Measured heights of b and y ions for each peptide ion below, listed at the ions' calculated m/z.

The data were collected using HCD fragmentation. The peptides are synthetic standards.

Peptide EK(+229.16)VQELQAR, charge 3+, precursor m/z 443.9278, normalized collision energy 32
175.12	300	y(1)
246.16	110	y(2)
374.21	220	y(3)
487.31	999	b(2)
586.38	150	b(3)
600.87	60	y(8)++
616.34	400	y(5)
744.40	250	y(6)
843.48	60	b(5)

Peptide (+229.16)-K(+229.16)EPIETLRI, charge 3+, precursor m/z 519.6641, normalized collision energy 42
132.10	100	y(1)
288.20	110	y(2)
294.22	310	b(1)++
358.74	929	b(2)++
401.29	60	y(3)
407.27	330	b(3)++
463.81	490	b(4)++
502.33	230	y(4)
528.33	999	b(5)++
578.85	599	b(6)++
587.43	90	b(1)
631.38	200	y(5)
635.39	220	b(7)++
716.47	60	b(2)
744.46	70	y(6)
841.51	350	y(7)
970.56	60	y(8)

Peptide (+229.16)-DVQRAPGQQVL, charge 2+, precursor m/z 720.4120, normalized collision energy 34
132.10	50	y(1)
231.17	60	y(2)
345.20	270	b(1)
359.23	20	y(3)
400.23	50	b(5)++
444.27	100	b(2)
448.76	20	b(6)++
477.27	60	b(7)++
541.30	200	b(8)++
572.32	80	b(3)
605.33	999	b(9)++
641.36	320	y(6)
654.86	440	b(10)++
712.40	260	y(7)
728.43	100	b(4)
799.46	70	b(5)
868.50	30	y(8)
953.54	20	b(7)
996.56	40	y(9)
1081.60	50	b(8)
1095.63	150	y(10)
1209.65	30	b(9)

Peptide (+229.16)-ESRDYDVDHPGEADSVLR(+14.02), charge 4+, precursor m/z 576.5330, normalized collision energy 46
189.13	500	y(1)
301.68	50	b(3)++
302.18	10	y(5)++
302.22	70	y(2)
359.19	200	b(4)++
401.29	40	y(3)
402.22	10	y(7)++
440.72	40	b(5)++
446.24	40	b(2)
449.54	30	b(9)+++
479.25	10	y(9)++
488.32	410	y(4)
498.24	979	b(6)++
543.92	10	b(12)+++
547.77	90	b(7)++
602.35	20	b(3)
603.35	140	y(5)
605.28	999	b(8)++
673.81	80	b(9)++
674.38	160	y(6)
717.37	10	b(4)
803.43	100	y(7)
860.45	300	y(8)
957.50	80	y(9)
995.46	80	b(6)
1094.53	10	b(7)
1209.56	60	b(8)